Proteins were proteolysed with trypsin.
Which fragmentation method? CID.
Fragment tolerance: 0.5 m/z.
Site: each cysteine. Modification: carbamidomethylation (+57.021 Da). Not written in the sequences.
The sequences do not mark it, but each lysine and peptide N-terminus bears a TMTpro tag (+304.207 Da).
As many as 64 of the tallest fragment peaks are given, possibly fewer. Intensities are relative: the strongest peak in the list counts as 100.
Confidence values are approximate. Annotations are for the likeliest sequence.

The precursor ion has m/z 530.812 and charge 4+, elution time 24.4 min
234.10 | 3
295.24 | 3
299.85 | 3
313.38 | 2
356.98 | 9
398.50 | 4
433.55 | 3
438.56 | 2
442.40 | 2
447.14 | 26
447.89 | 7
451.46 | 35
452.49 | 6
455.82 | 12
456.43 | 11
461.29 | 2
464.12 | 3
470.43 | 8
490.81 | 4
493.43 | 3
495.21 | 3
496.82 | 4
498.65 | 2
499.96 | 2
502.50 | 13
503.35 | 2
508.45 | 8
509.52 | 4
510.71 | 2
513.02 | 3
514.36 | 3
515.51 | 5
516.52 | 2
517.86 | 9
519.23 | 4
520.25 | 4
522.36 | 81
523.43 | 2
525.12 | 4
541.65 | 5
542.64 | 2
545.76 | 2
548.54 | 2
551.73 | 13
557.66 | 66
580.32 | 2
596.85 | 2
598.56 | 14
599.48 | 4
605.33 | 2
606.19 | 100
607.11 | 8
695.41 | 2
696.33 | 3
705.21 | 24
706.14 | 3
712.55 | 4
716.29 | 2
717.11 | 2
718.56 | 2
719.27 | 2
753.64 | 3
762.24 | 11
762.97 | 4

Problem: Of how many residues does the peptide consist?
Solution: Its length is 10 residues.

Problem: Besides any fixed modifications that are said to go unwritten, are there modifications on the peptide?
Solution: The answer is no.

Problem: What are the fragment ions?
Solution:
  451.46 y1 +K
  598.56 y2 +F
  712.55 y3 +N
  356.98 y3 2+
  455.82 y5 2+ +PT
  606.19 b5 2+
  705.21 b7 2+ +PT
  762.24 b8 2+ +N
  447.14 y5-H2O 2+
  452.49 y1 isotope
  599.48 y2 isotope

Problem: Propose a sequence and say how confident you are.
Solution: QKDTEPTNFK (0.95)

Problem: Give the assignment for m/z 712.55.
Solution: You are looking at y3 at m/z 712.55, which corresponds to the last 3 residues (NFK), charge 1+.